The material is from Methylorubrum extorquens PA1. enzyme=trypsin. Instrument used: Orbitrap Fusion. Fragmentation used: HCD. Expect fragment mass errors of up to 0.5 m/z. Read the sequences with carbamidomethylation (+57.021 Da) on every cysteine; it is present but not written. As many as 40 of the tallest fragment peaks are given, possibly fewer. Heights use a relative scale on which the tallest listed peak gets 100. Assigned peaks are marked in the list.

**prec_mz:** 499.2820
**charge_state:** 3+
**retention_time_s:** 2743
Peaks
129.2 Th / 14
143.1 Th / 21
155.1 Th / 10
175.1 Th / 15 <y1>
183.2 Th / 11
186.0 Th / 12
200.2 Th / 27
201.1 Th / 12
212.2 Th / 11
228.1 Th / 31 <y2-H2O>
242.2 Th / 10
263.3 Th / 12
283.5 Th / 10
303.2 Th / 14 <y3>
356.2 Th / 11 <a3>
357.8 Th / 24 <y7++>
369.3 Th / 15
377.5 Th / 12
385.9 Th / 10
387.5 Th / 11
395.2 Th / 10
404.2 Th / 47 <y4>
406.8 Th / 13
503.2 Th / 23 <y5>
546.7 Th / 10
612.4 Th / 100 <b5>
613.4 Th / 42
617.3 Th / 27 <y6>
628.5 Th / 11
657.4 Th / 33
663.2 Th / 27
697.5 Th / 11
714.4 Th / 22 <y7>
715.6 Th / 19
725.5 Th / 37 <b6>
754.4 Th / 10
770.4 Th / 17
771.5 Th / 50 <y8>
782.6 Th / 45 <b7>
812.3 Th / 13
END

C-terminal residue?
Arginine, written R.

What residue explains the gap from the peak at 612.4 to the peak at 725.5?
Gap of 113.1 observed, consistent with residue mass 113.1 for leucine or isoleucine (L/I).

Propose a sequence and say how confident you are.
* NRIDLIGPNVTGAR (0.98)

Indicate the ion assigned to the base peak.
The ion observed at m/z 612.4 is b5. It represents the first 5 residues (NRIDL), charge 1+.

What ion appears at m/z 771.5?
Peak at m/z 771.5, assigned y8: the last 8 residues (GPNVTGAR), charge 1+.